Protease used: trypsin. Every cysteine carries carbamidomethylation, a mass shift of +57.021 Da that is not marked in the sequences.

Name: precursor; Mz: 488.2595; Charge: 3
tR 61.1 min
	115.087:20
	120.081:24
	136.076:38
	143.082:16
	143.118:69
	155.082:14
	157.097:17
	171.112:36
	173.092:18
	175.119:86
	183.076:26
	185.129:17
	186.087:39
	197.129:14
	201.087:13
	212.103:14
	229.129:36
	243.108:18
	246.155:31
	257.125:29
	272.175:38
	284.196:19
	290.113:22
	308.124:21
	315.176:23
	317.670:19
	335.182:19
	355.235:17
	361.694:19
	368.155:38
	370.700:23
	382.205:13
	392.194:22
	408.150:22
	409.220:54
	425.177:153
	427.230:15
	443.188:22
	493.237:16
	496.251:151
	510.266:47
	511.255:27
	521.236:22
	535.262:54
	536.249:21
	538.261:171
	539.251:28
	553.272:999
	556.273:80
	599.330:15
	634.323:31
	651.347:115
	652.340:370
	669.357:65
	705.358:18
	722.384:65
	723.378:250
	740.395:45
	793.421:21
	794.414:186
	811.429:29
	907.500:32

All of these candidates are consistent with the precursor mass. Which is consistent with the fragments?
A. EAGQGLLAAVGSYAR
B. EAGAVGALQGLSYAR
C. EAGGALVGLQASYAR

Option A.

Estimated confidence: secure
Fragment ions: y1 = 175.119 | y2 = 246.155 | y3 = 409.220 | y4 = 496.251 | y5 = 553.272 | y6 = 652.340 | y7 = 723.378 | y8 = 794.414 | y9 = 907.500 | b2 = 201.087 | b5 = 443.188 | b6 = 556.273 | b7 = 669.357 | b8 = 740.395 | b9 = 811.429 | y2-17 = 229.129 | y3-17 = 392.194 | y5-18 = 535.262 | y5-17 = 536.249 | y6-18(2+) = 317.670 | b2-18 = 183.076 | b4-18 = 368.155 | b5-18 = 425.177 | b6-18 = 538.261 | b7-18 = 651.347 | b8-18 = 722.384 | b9-18 = 793.421 | a2 = 173.092 | internal-AA-28 = 115.087 | internal-AA = 143.082 | internal-GL-28 = 143.118 | internal-VG = 157.097 | internal-GL = 171.112 | internal-LA = 185.129 | internal-GQ = 186.087 | internal-GQG = 243.108 | internal-AGQ = 257.125 | internal-GLL = 284.196 | internal-GSY-18 = 290.113 | internal-GSY = 308.124 | internal-GLLA = 355.235 | Imm-Y = 136.076